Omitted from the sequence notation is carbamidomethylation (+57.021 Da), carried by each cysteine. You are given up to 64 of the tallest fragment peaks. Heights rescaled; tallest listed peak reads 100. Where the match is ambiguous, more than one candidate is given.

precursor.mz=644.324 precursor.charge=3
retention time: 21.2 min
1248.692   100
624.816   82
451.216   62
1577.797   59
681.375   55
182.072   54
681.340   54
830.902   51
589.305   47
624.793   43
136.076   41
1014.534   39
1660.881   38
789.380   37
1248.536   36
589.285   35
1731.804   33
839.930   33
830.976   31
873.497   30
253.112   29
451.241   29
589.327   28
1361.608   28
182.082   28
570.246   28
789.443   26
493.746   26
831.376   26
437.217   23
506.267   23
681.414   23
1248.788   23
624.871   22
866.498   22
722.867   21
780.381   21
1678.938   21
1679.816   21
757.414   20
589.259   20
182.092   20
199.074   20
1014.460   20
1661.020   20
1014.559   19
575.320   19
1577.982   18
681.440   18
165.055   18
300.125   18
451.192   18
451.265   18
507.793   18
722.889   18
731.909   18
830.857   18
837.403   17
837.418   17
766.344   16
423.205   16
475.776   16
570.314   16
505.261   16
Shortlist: {"RHEM(+15.99)PPHIYAITDTAY": 0.80, "RHEMPPH(+15.99)IYAITDTAY": 0.10}
Precursor neutral mass: 1929.950 Da
Fragment assignments (first sequence): 182.082 = y1; 253.112 = y2; 423.205 = b3; 570.246 = b4; 451.216 = b7++; 1014.460 = b8; 589.285 = b9++; 624.793 = b10++; 681.340 = b11++; 1577.797 = b13; 789.380 = b13++; 839.930 = b14++; 451.192 = y4-H2O; 837.418 = b7-CH4SO; 722.867 = b12-H2O++; 780.381 = b13-H2O++; 830.902 = b14-H2O++; 831.376 = b14-NH3++; 1731.804 = b15-H2O; 136.076 = Imm-Y

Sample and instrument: Conditions of this sample: run type: fraction series; organism: Homo sapiens; strain: HEK293T; material: cells; extract: TrypN digest, SCX salt gradient fractionation; fraction: SCX fraction 38. Protease for the digest: trypsin. For these measurements the instrument was Orbitrap Fusion Lumos.